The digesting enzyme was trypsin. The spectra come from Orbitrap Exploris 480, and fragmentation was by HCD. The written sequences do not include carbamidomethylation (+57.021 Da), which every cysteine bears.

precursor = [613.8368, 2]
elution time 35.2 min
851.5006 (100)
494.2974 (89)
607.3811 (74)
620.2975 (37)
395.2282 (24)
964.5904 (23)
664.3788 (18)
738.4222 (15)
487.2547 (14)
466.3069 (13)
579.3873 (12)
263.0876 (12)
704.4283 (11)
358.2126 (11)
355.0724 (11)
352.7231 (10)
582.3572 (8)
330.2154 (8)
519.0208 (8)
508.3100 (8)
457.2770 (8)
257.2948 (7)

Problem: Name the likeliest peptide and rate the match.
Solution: {"IPPTVVPFLED": "confident, 99%"}

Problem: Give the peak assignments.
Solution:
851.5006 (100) b8
494.2974 (89) internal PPTVV
607.3811 (74) b6
620.2975 (37) y5
395.2282 (24) internal PPTV
964.5904 (23) b9
664.3788 (18) none
738.4222 (15) none
487.2547 (14) internal PFLE
466.3069 (13) none
579.3873 (12) a6
263.0876 (12) y2
704.4283 (11) b7
358.2126 (11) internal PFL
355.0724 (11) none
352.7231 (10) none
582.3572 (8) none
330.2154 (8) none
519.0208 (8) none
508.3100 (8) b5
457.2770 (8) internal VPFL
257.2948 (7) none

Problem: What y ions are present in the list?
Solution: y2 and y5.

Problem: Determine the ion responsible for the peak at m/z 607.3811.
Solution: m/z 607.3811 represents b6, namely the first 6 residues (IPPTVV), charge 1+.